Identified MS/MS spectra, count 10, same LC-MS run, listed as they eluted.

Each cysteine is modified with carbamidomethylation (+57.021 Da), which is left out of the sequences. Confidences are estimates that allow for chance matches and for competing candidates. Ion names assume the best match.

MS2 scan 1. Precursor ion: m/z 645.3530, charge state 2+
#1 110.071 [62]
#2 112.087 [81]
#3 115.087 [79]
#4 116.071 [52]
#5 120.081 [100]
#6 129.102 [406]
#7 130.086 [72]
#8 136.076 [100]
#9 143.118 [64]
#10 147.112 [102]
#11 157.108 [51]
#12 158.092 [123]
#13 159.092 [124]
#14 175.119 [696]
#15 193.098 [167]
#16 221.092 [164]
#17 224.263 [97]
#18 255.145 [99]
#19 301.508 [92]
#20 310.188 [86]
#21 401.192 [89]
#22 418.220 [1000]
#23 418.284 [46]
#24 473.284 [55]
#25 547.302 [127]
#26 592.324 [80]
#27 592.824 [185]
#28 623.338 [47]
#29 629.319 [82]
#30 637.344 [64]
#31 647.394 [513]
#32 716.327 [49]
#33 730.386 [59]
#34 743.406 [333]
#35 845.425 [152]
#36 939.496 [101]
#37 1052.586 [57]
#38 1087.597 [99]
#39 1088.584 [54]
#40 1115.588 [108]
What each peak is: 175.119: y1, 743.406: y7, 193.098: a2, 221.092: b2, 547.302: b5, 158.092: y1-NH3, 1115.588: b11, 939.496: y9-NH3, 136.076: imm Y, 1087.597: a11, 112.087: imm R-NH3, 1052.586: y10-NH3, 157.108: y1-H2O
Peptide matches:
1) GYLGRPGLTAER - 90%
Neutral mass: 1288.691 Da; Order not shown by the fragments: G1-Y2, L3-R5, P6-E11

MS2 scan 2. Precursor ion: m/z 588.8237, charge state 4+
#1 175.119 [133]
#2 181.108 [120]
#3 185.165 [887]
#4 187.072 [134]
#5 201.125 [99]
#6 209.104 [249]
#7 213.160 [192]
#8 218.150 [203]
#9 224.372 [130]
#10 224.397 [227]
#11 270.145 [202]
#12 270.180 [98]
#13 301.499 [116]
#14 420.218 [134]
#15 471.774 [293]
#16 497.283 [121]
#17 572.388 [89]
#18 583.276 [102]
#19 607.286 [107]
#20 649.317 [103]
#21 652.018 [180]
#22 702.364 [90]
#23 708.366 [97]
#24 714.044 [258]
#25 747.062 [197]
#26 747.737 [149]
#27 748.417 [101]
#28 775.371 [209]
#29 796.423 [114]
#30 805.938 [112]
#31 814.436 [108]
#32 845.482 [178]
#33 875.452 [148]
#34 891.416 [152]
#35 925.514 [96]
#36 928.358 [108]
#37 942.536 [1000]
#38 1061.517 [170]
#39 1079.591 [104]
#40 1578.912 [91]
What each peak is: 942.536: y9, 185.165: a2, 471.774: y9 2+, 714.044: y21 3+, 209.104: internal-AH, 747.062: y22 3+, 213.160: b2, 652.018: y19 3+, 845.482: y8, 187.072: internal-GE, 420.218: b9-H2O 2+, 181.108: internal-AH-CO, 805.938: y15 2+, 1079.591: y10, 748.417: y14 2+, 270.180: b3, 925.514: y9-NH3, 572.388: y5
Peptide matches:
1) IVGETGGKDFVVAHPSADRGVLK - 90%
Neutral mass: 2351.266 Da; Order not shown by the fragments: T5-K8, F10-A13, S16-D18, R19-K23

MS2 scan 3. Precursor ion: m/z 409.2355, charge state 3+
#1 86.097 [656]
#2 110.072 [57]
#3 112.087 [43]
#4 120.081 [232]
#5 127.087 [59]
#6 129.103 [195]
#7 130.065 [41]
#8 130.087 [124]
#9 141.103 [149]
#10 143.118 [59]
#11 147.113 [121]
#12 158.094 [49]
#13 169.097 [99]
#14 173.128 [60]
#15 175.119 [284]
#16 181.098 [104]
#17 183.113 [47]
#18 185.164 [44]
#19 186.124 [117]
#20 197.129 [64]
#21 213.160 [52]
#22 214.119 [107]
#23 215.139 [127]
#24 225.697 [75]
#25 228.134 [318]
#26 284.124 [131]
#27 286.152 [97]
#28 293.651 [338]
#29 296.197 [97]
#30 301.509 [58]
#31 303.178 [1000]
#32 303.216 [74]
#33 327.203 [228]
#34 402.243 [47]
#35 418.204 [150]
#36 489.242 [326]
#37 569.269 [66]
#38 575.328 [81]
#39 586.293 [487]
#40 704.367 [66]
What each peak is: 303.178: y2, 86.097: imm L/I, 586.293: y5, 293.651: y5 2+, 489.242: y4, 228.134: b2, 175.119: y1, 327.203: b3, 418.204: y3, 141.103: internal-PA-CO, 284.124: internal-PAD, 215.139: internal-LT, 186.124: internal-NV-CO, 214.119: internal-NV, 169.097: internal-PA, 286.152: y2-NH3, 569.269: y5-NH3, 197.129: internal-VP, 213.160: internal-VL, 158.094: y1-NH3, 185.164: internal-VL-CO, 112.087: imm R-NH3
Peptide matches:
1) INVLTVPADQR - 99%
Neutral mass: 1224.685 Da; Order not shown by the fragments: I1-N2, L4-V6

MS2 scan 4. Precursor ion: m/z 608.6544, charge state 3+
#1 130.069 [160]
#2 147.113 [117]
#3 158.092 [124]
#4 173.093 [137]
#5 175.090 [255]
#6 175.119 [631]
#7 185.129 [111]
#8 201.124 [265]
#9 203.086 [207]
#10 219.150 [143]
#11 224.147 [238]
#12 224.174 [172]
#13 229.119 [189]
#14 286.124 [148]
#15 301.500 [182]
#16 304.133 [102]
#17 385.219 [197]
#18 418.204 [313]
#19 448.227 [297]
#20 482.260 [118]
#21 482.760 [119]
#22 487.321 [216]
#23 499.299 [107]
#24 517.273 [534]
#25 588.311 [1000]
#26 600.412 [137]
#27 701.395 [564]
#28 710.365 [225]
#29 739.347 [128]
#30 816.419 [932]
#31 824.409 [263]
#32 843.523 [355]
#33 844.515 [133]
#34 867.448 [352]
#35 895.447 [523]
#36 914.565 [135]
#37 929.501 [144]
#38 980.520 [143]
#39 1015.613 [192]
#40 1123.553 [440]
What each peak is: 588.311: y5, 816.419: y7, 175.119: y1, 701.395: y6, 517.273: y4, 895.447: b8, 1123.553: b10, 867.448: a8, 418.204: y3, 448.227: b8 2+, 201.124: a2, 824.409: b7, 710.365: b6, 385.219: b3, 229.119: b2, 929.501: y8, 158.092: y1-NH3, 185.129: internal-AL
Peptide matches:
1) LDRPPMNALDIAVQDR - 99%
Neutral mass: 1822.941 Da; Order not shown by the fragments: L1-D2, P4-M6, Q14-D15

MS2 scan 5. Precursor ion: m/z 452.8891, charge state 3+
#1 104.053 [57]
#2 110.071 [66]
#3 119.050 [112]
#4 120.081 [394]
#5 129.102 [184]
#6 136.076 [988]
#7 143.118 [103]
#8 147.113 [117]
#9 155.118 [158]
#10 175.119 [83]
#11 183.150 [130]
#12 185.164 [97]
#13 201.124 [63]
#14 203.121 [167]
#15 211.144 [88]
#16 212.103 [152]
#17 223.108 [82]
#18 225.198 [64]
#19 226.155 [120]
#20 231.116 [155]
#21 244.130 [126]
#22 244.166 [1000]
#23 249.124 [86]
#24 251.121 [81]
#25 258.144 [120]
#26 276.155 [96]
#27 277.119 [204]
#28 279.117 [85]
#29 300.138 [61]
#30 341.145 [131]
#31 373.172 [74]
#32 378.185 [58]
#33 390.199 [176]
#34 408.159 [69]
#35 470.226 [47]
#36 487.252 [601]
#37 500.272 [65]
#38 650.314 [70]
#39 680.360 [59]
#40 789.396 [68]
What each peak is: 136.076: imm Y, 487.252: y4, 120.081: imm F, 277.119: internal-FE, 129.102: y1-H2O, 390.199: y3, 203.121: a2, 231.116: b2, 212.103: internal-PN, 341.145: internal-PNE, 244.130: y4 2+, 258.144: y2-H2O, 147.113: y1, 276.155: y2, 249.124: internal-FE-CO, 279.117: internal-MF, 251.121: internal-MF-CO, 373.172: y3-NH3, 650.314: y5, 408.159: internal-MFE, 201.124: internal-LS, 378.185: b3, 104.053: imm M, 470.226: y4-NH3
Peptide matches:
1) VMFELSYPNEK - 99%
Neutral mass: 1355.645 Da; Order not shown by the fragments: V1-M2, E4-S6

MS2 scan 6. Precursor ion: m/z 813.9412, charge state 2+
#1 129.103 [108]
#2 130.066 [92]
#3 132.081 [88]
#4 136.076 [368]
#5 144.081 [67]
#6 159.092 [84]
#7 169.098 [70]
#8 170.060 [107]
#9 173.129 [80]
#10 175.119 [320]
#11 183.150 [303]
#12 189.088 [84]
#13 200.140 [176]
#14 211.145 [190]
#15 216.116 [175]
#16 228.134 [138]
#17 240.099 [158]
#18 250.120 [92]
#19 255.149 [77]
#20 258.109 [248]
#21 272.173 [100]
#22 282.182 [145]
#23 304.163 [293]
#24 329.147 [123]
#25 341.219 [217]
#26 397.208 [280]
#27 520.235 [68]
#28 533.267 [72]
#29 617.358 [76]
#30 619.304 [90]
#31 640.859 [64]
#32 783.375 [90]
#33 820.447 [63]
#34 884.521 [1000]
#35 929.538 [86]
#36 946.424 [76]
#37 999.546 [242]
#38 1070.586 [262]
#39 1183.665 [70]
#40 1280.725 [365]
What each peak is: 884.521: y8, 1280.725: y12, 175.119: y1, 183.150: internal-PL-CO, 397.208: internal-PLAD, 1070.586: y10, 258.109: b3-H2O, 999.546: y9, 211.145: internal-PL, 282.182: internal-APL, 329.147: b4-H2O, 189.088: b2, 617.358: y5, 169.098: internal-AP, 1183.665: y11, 640.859: y12 2+
Peptide matches:
1) TSSAPLADPAVTEVLR - 99%
Neutral mass: 1625.868 Da; Order not shown by the fragments: T1-S2, S3-A4, P9-V11, T12-L15

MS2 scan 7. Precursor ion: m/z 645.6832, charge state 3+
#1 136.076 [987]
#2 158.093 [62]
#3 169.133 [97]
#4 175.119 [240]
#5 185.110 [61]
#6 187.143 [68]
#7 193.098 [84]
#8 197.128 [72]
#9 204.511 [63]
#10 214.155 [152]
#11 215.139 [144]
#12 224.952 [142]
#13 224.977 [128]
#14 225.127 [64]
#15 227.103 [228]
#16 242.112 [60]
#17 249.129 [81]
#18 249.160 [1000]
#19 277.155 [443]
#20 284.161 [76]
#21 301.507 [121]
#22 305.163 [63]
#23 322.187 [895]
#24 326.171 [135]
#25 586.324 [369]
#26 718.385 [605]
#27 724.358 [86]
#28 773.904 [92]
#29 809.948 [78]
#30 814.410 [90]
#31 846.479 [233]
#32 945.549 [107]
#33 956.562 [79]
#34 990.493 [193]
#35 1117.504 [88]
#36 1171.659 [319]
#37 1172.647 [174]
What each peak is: 249.160: a2, 136.076: imm Y, 322.187: y2, 718.385: y6, 277.155: b2, 586.324: y10 2+, 1171.659: y10, 175.119: y1, 846.479: y7, 227.103: internal-PE, 990.493: b9, 215.139: internal-LT, 326.171: internal-PEV, 945.549: y8, 197.128: internal-LT-H2O, 187.143: internal-LT-CO, 305.163: y2-NH3, 158.093: y1-NH3
Peptide matches:
1) LYLTSADPEVKPALDFR - 90%
Neutral mass: 1934.028 Da; Order not shown by the fragments: L1-Y2, L3-D7, P8-E9, P12-D15

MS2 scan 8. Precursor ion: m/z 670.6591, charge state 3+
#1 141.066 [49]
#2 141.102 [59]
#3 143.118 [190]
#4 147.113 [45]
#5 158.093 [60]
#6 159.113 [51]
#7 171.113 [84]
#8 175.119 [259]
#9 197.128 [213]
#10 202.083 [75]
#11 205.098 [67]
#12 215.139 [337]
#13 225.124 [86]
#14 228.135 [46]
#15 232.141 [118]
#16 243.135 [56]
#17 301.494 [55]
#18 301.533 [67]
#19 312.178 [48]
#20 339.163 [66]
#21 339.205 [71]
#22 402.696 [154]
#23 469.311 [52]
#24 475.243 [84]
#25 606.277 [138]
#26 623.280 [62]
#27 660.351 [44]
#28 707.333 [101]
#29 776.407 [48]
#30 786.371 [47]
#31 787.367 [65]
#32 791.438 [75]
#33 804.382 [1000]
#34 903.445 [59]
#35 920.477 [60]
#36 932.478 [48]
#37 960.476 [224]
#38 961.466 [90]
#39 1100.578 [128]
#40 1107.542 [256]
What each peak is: 804.382: y6, 215.139: a2, 175.119: y1, 1107.542: y9, 960.476: y8, 197.128: internal-VP, 402.696: y6 2+, 606.277: y4, 707.333: y5, 225.124: b2-H2O, 475.243: y3, 202.083: internal-NS, 205.098: internal-FG, 339.163: b3-H2O, 787.367: y6-NH3, 158.093: y1-NH3, 903.445: y7, 243.135: b2, 312.178: y2, 786.371: y6-H2O, 228.135: internal-LN
Peptide matches:
1) ELNSGGTMLFGVPTMYHR - 99%
Neutral mass: 2008.955 Da; Order not shown by the fragments: E1-L2, N3-L9

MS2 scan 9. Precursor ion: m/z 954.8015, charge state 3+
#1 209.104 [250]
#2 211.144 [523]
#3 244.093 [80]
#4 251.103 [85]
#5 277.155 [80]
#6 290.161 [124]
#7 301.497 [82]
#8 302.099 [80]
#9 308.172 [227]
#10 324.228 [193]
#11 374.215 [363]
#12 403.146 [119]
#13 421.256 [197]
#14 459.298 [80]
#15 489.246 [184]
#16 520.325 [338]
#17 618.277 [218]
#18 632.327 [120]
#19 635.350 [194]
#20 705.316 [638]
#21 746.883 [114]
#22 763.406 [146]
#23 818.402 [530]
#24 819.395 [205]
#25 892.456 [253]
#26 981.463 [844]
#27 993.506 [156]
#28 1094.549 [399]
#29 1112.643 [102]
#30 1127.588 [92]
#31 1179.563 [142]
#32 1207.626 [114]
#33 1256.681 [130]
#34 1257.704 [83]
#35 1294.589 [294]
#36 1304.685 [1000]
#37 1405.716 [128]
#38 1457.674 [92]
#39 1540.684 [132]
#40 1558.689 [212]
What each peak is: 1304.685: y11, 981.463: y8, 705.316: y6, 818.402: y7, 211.144: internal-PL, 1094.549: y9, 374.215: y3, 520.325: b5, 1294.589: b12, 892.456: b8, 209.104: b2, 308.172: b3, 618.277: y5, 1558.689: b14, 421.256: b4, 635.350: b6, 324.228: internal-PLL, 489.246: y4, 993.506: b9, 763.406: b7, 1179.563: b11, 1540.684: b14-H2O, 1405.716: y12, 290.161: b3-H2O, 403.146: internal-TGED, 1207.626: y10, 302.099: internal-GED, 277.155: internal-LY, 244.093: internal-DQ
Peptide matches:
1) HAVLVDQETGEDYTPLLYLSEDQAR - 99%
Neutral mass: 2861.383 Da; Order not shown by the fragments: H1-A2, G10-E11, Q23-R25

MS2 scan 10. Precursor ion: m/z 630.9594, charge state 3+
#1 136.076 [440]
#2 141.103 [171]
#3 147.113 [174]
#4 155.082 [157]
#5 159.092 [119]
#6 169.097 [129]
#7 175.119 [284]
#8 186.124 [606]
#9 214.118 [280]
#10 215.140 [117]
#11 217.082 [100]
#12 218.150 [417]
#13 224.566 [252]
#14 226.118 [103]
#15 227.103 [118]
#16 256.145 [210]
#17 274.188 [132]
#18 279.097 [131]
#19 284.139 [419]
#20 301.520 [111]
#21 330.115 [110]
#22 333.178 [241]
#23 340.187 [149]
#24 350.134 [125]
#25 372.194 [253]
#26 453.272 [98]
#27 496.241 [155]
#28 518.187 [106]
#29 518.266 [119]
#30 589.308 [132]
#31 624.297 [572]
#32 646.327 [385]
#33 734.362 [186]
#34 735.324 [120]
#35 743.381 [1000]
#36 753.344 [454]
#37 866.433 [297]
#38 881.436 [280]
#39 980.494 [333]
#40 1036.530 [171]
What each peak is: 186.124: a2, 624.297: y6, 753.344: y7, 136.076: imm Y, 284.139: y5 2+, 218.150: y2, 866.433: y8, 214.118: b2, 333.178: y3, 147.113: y1, 1036.530: y10, 496.241: y4, 279.097: internal-YD, 350.134: internal-AYD, 735.324: y7-H2O, 217.082: internal-SE
Peptide matches:
1) NVMSEYMGLIEGAYDAK - 99%
Neutral mass: 1889.856 Da; Order not shown by the fragments: N1-V2, M3-M7, G8-L9

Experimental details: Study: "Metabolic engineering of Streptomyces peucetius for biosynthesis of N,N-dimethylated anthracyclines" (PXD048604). Organism: Streptomyces peucetius subsp. caesius. Protease used: trypsin. Data were collected with HCD fragmentation on Q Exactive HF.